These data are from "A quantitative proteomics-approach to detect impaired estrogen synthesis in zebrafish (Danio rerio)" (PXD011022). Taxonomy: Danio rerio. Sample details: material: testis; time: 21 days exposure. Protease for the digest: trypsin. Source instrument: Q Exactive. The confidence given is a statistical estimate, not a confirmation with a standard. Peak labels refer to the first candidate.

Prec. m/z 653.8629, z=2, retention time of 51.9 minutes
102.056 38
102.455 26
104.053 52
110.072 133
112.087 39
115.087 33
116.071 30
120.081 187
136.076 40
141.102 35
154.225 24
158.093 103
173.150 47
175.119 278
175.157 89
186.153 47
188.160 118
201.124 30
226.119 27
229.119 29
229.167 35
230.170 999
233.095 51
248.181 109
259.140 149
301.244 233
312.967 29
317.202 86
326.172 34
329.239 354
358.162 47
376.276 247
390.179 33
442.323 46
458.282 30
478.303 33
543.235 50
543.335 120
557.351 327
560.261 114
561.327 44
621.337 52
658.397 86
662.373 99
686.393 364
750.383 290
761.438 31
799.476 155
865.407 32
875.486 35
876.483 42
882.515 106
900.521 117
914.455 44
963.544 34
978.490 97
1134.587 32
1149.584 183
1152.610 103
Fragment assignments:
- 102.06: immonium E
- 104.05: immonium M
- 112.09: immonium R-17
- 158.09: y1-17
- 175.12: y1
- 201.12: internal-LD-28
- 229.12: internal-LD
- 230.17: intact tag
- 233.10: internal-TM
- 259.14: y2-17
- 301.24: a1
- 329.24: b1
- 358.16: internal-LDE
- 390.18: y3-17
- 442.32: b2
- 557.35: b3
- 621.34: y5
- 658.40: a4
- 686.39: b4
- 750.38: y6
- 799.48: b5
- 865.41: y7
- 882.52: b6-18
- 900.52: b6
- 978.49: y8
Match: (+229.16)-VLDELTMTR
P(correct): 99%
Other candidates: n/a
Precursor error: -4.0 ppm
Bond coverage: 7 of 8
Observed mass: 1305.711 Da